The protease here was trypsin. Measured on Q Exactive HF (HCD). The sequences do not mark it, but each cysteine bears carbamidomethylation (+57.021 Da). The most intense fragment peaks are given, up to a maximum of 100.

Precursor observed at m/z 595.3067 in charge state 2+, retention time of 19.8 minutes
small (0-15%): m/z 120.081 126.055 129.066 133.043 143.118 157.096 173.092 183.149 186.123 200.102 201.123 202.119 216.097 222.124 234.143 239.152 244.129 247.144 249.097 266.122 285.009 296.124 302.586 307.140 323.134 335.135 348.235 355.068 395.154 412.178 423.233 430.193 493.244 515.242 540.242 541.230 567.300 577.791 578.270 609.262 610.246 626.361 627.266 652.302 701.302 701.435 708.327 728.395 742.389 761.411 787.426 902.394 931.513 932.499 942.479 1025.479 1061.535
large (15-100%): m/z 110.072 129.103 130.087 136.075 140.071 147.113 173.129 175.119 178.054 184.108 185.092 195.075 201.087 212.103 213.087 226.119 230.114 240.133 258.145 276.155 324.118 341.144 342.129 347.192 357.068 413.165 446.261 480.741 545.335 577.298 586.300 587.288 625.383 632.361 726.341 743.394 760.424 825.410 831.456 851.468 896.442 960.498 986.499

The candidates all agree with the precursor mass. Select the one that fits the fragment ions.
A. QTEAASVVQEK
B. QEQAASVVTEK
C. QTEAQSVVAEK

C (QTEAQSVVAEK).

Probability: 99%
Ions assigned: y(1)-H2O = 129.103; y(1)-NH3 = 130.087; y(1) = 147.113; EA-CO internal = 173.092; AQ internal = 200.102; EA internal = 201.087; a(2) = 202.119; b(2)-H2O = 212.103; b(2)-NH3 = 213.087; QS internal = 216.097; b(2) = 230.114; y(2)-H2O = 258.145; y(2) = 276.155; b(3)-H2O = 341.144; b(3)-NH3 = 342.129; y(3) = 347.192; b(4)-H2O = 412.178; b(4)-NH3 = 413.165; b(4) = 430.193; y(4) = 446.261; b(5)-H2O = 540.242; b(5)-NH3 = 541.230; y(5) = 545.335; precursor-H2O++ = 586.300; y(6) = 632.361; b(7)-H2O = 726.341; y(7)-NH3 = 743.394; y(7) = 760.424; b(8)-H2O = 825.410; y(8) = 831.456; b(9)-H2O = 896.442; y(9) = 960.498